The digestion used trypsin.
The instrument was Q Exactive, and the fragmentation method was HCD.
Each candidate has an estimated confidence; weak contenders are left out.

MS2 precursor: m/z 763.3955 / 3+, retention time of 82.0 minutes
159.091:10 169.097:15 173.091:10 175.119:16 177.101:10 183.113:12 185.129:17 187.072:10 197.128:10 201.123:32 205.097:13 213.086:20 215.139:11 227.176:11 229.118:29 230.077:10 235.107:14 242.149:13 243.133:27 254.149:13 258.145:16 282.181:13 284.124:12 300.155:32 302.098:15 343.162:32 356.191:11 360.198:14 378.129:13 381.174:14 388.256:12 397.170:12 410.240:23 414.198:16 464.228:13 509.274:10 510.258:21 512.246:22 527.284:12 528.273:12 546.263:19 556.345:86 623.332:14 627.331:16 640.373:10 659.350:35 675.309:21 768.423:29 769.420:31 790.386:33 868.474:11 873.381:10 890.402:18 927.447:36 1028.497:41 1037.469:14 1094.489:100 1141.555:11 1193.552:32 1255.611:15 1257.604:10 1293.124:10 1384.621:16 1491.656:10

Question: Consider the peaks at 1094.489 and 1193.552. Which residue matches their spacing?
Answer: Delta = 99.063; match: valine (V) (residue mass 99.068).

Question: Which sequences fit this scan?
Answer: EVLEGVLGANLVGFQSYSYSR
Match probability: 0.90

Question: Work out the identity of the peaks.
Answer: 175.119 y1 +R | 512.246 y4 +SYS | 675.309 y5 +Y | 890.402 y7 +QS | 1037.469 y8 +F | 1094.489 y9 +G | 1193.552 y10 +V | 229.118 b2 +EV | 627.331 b6 | 868.474 b9 +LGA | 873.381 y7-NH3 | 510.258 b5-H2O | 201.123 a2 | 242.149 int. LGA | 300.155 int. LEG | 356.191 int. LGAN

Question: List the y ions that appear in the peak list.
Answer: y1, y4, y5, y7, y8, y9 and y10.